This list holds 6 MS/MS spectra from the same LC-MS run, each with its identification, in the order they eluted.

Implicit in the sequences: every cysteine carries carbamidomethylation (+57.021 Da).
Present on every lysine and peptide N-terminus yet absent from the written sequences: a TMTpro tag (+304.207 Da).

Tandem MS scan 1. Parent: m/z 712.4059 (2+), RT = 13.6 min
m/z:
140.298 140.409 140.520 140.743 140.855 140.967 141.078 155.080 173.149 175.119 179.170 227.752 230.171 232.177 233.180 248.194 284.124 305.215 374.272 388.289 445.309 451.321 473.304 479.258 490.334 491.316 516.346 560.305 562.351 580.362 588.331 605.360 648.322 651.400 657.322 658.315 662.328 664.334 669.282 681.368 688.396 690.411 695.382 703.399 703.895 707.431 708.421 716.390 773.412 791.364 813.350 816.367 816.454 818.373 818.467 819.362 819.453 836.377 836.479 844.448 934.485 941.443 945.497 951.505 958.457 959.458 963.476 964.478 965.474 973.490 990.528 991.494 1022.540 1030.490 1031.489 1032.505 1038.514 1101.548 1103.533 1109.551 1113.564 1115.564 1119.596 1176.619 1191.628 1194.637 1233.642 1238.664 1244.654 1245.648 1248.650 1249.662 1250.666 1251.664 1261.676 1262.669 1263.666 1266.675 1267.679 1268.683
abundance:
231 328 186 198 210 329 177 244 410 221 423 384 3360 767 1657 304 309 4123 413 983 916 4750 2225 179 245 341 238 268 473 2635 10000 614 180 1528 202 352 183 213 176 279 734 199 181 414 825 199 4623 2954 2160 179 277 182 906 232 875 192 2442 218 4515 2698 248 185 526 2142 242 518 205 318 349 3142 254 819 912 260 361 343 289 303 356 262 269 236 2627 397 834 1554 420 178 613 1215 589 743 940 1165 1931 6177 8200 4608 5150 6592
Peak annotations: 305.215 (tag ion) | 374.272 (a1) | 445.309 (a2) | 451.321 (y1) | 473.304 (b2) | 562.351 (y2-H2O) | 580.362 (y2) | 588.331 (b3) | 651.400 (y3) | 688.396 (a4) | 690.411 (y4-H2O) | 703.399 (prec-H2O(2+)) | 703.895 (prec-NH3(2+)) | 708.421 (y4) | 716.390 (b4) | 773.412 (b5) | 816.454 (a6) | 818.467 (y5-H2O) | 819.453 (y5-NH3) | 836.479 (y5) | 844.448 (b6) | 934.485 (y6-NH3) | 945.497 (a7) | 951.505 (y6) | 973.490 (b7) | 1022.540 (y7)
Top candidate: PADQGAEK
Estimated confidence: 0.99

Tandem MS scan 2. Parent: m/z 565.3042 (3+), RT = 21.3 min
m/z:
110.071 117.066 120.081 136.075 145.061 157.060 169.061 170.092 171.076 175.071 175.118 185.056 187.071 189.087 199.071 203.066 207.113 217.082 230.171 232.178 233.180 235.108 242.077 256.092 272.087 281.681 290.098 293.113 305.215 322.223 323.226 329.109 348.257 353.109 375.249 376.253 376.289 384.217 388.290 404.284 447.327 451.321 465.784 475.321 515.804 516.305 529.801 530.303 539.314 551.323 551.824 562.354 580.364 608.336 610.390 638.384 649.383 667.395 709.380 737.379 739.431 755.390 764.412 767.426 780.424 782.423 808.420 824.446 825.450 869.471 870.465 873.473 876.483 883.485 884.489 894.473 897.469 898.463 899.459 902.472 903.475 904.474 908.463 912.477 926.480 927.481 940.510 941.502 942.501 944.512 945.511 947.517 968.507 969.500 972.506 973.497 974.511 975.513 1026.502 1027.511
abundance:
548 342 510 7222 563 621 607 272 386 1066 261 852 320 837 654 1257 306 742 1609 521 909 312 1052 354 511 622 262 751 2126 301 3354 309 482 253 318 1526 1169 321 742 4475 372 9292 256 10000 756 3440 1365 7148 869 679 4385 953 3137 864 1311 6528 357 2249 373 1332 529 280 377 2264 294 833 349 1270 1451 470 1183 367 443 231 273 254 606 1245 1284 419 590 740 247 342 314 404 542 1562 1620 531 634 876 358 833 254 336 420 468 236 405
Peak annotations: 117.066 (int. GS-CO) | 136.075 (imm. Y) | 145.061 (int. GS) | 169.061 (int. EG-H2O) | 175.071 (int. SD-CO) | 185.056 (int. SD-H2O) | 187.071 (int. EG) | 189.087 (int. SE-CO) | 199.071 (int. SE-H2O) | 203.066 (int. SD) | 207.113 (int. AY-CO) | 217.082 (int. SE) | 235.108 (int. AY) | 272.087 (int. SDS-H2O) | 281.681 (y2-H2O(2+)) | 290.098 (int. SDS) | 293.113 (int. YE) | 305.215 (tag ion) | 376.289 (a1) | 404.284 (b1) | 447.327 (a2) | 451.321 (y1) | 475.321 (b2) | 562.354 (y2-H2O) | 580.364 (y2) | 610.390 (a3) | 638.384 (b3) | 649.383 (y3-H2O) | 667.395 (y3) | 739.431 (a4) | 764.412 (y4-H2O) | 767.426 (b4) | 782.423 (y4) | 824.446 (b5) | 825.450 (b5 13C) | 908.463 (y6-H2O) | 926.480 (y6) | 927.481 (y6 13C) | 1026.502 (b7) | 1027.511 (b7 13C)
Top candidate: VAYEGSDSEK as its M+1 isotope
Estimated confidence: 0.99

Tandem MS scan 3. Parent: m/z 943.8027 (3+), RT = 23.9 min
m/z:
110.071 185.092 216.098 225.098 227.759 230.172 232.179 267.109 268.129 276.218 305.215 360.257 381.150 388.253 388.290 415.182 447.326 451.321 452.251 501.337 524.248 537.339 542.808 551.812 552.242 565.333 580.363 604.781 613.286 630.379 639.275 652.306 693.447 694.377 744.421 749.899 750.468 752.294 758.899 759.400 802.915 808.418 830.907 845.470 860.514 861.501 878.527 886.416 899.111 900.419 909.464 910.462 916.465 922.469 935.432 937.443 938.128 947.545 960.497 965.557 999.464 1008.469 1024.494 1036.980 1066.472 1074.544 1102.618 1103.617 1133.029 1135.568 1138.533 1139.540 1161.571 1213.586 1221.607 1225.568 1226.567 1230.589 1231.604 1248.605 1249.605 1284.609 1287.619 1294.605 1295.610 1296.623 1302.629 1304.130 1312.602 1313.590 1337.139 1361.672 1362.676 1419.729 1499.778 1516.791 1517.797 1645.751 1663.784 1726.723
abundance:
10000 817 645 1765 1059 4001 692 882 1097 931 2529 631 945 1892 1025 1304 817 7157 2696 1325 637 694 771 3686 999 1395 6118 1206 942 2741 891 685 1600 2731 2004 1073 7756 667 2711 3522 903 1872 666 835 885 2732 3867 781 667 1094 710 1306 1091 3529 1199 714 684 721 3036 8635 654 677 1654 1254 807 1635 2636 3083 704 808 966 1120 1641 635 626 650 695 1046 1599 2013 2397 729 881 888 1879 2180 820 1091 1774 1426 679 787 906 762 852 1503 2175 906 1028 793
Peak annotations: 110.071 (imm. H) | 185.092 (int. SP) | 216.098 (int. NT) | 225.098 (int. HS) | 267.109 (int. EH) | 305.215 (tag ion) | 415.182 (int. PSTE) | 451.321 (y1) | 452.251 (b1) | 501.337 (b2-CH4SO) | 537.339 (a2) | 542.808 (y7-H2O(2+)) | 551.812 (y7(2+)) | 552.242 (int. PSTEH) | 565.333 (b2) | 580.363 (y2) | 630.379 (b3-CH4SO) | 639.275 (int. PSTEHS) | 693.447 (y3) | 694.377 (b3) | 744.421 (b4-CH4SO) | 749.899 (y11-H2O(2+)) | 750.468 (y4) | 758.899 (y11(2+)) | 759.400 (y11(2+) 13C) | 808.418 (b4) | 845.470 (b5-CH4SO) | 860.514 (y5-H2O) | 861.501 (y5-NH3) | 878.527 (y5) | 909.464 (b5) | 910.462 (b5 13C) | 947.545 (y6-H2O) | 960.497 (b6-CH4SO) | 965.557 (y6) | 1024.494 (b6) | 1074.544 (b7-CH4SO) | 1102.618 (y7) | 1103.617 (y7 13C) | 1138.533 (b7) | 1139.540 (b7 13C) | 1161.571 (b8-CH4SO) | 1225.568 (b8) | 1226.567 (b8 13C) | 1248.605 (b9-CH4SO) | 1249.605 (b9-CH4SO 13C) | 1284.609 (a9) | 1312.602 (b9) | 1419.729 (y10) | 1499.778 (y11-NH3) | 1516.791 (y11) | 1517.797 (y11 13C)
Top candidate: M(ox)LENTDNSSPSTEHSQGLEK as its M+1 isotope
Estimated confidence: 0.99

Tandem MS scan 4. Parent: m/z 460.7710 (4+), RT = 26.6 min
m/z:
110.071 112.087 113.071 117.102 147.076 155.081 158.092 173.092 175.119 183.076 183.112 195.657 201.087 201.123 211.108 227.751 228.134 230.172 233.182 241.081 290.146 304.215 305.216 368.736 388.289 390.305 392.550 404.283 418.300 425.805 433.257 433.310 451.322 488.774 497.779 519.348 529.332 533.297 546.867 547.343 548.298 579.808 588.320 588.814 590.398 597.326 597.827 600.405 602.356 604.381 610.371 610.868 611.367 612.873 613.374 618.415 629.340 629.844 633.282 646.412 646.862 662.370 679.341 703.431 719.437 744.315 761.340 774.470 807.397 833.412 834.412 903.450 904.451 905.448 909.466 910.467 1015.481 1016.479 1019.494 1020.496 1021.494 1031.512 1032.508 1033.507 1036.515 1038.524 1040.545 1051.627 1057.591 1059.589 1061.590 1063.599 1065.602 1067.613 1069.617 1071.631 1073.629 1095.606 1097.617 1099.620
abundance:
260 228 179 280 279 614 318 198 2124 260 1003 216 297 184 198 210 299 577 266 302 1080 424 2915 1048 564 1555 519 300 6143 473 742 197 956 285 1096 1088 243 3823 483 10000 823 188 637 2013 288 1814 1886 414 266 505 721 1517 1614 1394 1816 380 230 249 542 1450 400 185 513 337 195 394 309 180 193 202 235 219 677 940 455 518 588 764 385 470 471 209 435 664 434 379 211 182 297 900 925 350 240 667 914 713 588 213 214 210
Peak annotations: 112.087 (imm. R-NH3) | 173.092 (int. AE-CO) | 183.076 (int. AE-H2O) | 201.087 (int. AE) | 228.134 (int. VQ) | 304.215 (y2(2+)) | 305.216 (tag ion) | 368.736 (y3(2+)) | 390.305 (a1) | 418.300 (b1) | 433.257 (y4(2+)) | 433.310 (y1-H2O) | 451.322 (y1) | 488.774 (y5-H2O(2+)) | 497.779 (y5(2+)) | 519.348 (a2) | 529.332 (b2-H2O) | 533.297 (y6(2+)) | 547.343 (b2) | 588.320 (y7-H2O(2+)) | 588.814 (y7-NH3(2+)) | 590.398 (y2-NH3) | 597.326 (y7(2+)) | 597.827 (y7(2+) 13C) | 618.415 (a3) | 646.412 (b3) | 646.862 (y8(2+)) | 719.437 (y3-NH3) | 774.470 (b4)
Top candidate: LEVQAEEERK as its M+1 isotope
Estimated confidence: 0.90

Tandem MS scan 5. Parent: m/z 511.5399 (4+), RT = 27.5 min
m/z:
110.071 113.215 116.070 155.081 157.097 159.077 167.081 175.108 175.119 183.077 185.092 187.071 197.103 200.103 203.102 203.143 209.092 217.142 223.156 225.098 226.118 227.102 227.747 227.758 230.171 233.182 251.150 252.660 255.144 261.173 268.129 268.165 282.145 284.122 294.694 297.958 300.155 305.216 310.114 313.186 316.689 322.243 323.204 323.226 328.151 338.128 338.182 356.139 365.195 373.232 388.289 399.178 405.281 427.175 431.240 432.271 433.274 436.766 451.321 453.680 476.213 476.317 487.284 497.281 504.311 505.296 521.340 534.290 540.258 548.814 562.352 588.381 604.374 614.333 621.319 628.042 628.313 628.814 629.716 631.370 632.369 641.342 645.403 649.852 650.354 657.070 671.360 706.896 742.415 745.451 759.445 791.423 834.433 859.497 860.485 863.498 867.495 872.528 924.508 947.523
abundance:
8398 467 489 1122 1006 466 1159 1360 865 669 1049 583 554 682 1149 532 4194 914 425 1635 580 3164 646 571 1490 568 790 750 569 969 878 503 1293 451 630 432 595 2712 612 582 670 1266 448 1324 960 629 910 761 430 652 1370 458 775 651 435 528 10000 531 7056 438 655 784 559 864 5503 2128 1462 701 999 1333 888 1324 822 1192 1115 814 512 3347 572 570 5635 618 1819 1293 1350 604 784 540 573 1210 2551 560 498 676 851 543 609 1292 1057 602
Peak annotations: 110.071 (imm. H) | 197.103 (int. SH-CO) | 200.103 (int. AQ) | 223.156 (int. HL-CO) | 225.098 (int. SH) | 251.150 (int. HL) | 294.694 (y2(2+)) | 305.216 (tag ion) | 313.186 (int. AQL) | 323.204 (y3(2+)) | 338.128 (int. MSH-H2O) | 338.182 (int. SHL) | 356.139 (int. MSH) | 365.195 (int. HLN) | 405.281 (a1) | 427.175 (int. AMSH) | 433.274 (b1) | 436.766 (y5(2+)) | 451.321 (y1) | 476.317 (a2) | 487.284 (b2-NH3) | 504.311 (b2) | 505.296 (y6(2+)) | 548.814 (y7(2+)) | 588.381 (y2) | 604.374 (a3) | 614.333 (y8(2+)) | 632.369 (b3) | 641.342 (y9-NH3(2+)) | 645.403 (y3) | 649.852 (y9(2+)) | 650.354 (y9(2+) 13C) | 742.415 (y4-NH3) | 745.451 (b4) | 759.445 (y4) | 872.528 (y5) | 947.523 (b6)
Top candidate: QAQLAMSHLNGHK
Estimated confidence: 0.99

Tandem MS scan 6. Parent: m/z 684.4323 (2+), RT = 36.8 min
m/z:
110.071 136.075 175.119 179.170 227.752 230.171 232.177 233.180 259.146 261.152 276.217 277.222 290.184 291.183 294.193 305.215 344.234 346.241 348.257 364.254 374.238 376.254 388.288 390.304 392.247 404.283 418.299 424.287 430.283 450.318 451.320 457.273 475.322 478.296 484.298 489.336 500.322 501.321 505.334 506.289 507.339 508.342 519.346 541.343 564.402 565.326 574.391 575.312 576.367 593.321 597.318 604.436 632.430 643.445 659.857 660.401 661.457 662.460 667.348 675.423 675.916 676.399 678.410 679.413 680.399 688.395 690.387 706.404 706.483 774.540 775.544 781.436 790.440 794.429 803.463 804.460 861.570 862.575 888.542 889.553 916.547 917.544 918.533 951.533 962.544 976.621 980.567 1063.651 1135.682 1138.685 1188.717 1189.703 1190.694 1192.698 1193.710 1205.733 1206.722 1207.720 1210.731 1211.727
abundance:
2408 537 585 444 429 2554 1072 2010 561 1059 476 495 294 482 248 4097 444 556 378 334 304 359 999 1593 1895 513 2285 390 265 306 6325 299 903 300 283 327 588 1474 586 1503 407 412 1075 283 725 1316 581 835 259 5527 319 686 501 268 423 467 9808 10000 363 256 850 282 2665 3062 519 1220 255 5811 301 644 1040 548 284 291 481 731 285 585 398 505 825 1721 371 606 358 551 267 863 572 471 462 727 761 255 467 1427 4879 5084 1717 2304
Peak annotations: 305.215 (tag ion) | 364.254 (a1) | 392.247 (b1) | 451.320 (y1) | 478.296 (a2) | 506.289 (b2) | 564.402 (y2) | 565.326 (a3) | 575.312 (b3-H2O) | 593.321 (b3) | 643.445 (y3-H2O) | 661.457 (y3) | 662.460 (y3 13C) | 675.423 (prec-NH3(2+)) | 678.410 (a4) | 679.413 (a4 13C) | 688.395 (b4-H2O) | 706.404 (b4) | 774.540 (y4) | 775.544 (y4 13C) | 803.463 (b5) | 804.460 (b5 13C) | 861.570 (y5) | 862.575 (y5 13C) | 888.542 (a6) | 916.547 (b6) | 917.544 (b6 13C)
Top candidate: SNSLPIK as its M+1 isotope
Estimated confidence: 0.99

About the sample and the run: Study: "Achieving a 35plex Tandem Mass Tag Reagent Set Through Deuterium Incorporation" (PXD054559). Taxon: Homo sapiens. Conditions of this sample: material: cells. Digestion enzyme: trypsin. Precursor fragmentation: HCD.